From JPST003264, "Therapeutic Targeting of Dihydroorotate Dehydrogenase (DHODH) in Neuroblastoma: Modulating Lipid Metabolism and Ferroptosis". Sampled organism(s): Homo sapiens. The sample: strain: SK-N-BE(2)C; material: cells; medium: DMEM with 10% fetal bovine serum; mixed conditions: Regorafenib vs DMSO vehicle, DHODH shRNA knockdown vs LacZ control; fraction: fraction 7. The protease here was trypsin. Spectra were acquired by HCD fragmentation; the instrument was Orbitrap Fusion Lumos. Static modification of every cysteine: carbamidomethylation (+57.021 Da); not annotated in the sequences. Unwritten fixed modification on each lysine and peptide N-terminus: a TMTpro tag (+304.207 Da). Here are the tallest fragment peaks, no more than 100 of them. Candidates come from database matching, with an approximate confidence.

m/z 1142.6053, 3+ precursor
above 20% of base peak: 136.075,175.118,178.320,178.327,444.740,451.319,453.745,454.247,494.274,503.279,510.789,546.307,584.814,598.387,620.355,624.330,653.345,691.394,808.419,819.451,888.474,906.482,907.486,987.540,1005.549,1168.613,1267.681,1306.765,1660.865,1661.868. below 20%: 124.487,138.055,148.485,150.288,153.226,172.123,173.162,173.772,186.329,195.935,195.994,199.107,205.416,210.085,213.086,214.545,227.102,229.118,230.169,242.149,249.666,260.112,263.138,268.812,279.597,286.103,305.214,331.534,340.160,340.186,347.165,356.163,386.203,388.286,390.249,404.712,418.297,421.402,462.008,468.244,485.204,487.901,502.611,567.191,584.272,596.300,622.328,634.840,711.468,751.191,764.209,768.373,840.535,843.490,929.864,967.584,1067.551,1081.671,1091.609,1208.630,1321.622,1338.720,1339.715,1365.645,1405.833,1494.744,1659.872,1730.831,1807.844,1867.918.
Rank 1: SLDAQSVYVATDSESYVPELQQLFK
Confidence: very high
Modified residues: only the fixed ones; Bonds covered: 14 of 24; Protein match: GDP-fucose protein O-fucosyltransferase 1 (POFUT1, Q9H488)
Annotation: 451.32 y1 +K, 598.39 y2 +F, 711.47 y3 +L, 967.58 y5 +QQ, 1306.77 y8 +PEL, 1405.83 y9 +V, 620.36 b3 +SLD, 691.39 b4 +A, 819.45 b5 +Q, 906.48 b6 +S, 1005.55 b7 +V, 1168.61 b8 +Y, 1267.68 b9 +V, 1338.72 b10 +A, 888.47 b6-H2O, 987.54 b7-H2O, 340.19 int. PEL, 386.20 int. AQSV, 468.24 int. PELQ, 596.30 int. PELQQ, 136.08 imm. Y, 305.21 cleaved tag, 907.49 b6 iso1, 1339.72 b10 iso1